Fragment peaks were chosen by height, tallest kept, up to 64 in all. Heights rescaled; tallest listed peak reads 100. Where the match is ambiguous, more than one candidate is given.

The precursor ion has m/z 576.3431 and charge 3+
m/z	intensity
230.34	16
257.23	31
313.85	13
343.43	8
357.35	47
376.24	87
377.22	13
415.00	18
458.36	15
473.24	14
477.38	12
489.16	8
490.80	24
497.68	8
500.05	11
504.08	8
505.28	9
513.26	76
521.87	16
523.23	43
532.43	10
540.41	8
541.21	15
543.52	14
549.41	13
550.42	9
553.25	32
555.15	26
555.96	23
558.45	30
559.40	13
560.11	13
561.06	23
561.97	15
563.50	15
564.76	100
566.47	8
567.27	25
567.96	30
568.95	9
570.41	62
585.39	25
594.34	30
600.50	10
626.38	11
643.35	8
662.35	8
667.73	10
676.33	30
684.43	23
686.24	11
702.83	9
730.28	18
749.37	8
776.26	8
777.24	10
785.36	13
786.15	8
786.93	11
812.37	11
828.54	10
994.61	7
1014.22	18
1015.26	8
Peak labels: 376.24 y1; 513.26 y2; 257.23 y2^2; 626.38 y3; 313.85 y3^2; 357.35 y4^2; 828.54 y5; 415.00 y5^2; 458.36 y6^2; 585.39 b3; 684.43 b4; 676.33 b10^2; 570.41 precursor-H2O^3; 377.22 y1 13C
Best hit: (+229.16)-LIEVQSN(+0.98)SLHK(+229.16) [99%]
Bond coverage: 8 of 10 | Protein: Endoplasmic reticulum metallopeptidase 1 (ERMP1, Q7Z2K6) | Organism: Homo sapiens | Neutral mass: 1726.007 Da | Order not fixed by the main ion series: L1-E3

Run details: Sample organism: Homo sapiens. Recorded for this sample: run type: fraction series; material: hiPSC-derived pancreatic endocrine cells and adult pancreatic islets (mixed in TMT pool); extract: basic pH reversed-phase peptide fraction. Proteins were digested with trypsin. Instrument: Orbitrap Fusion, CID. Fragment tolerance: 0.5 m/z.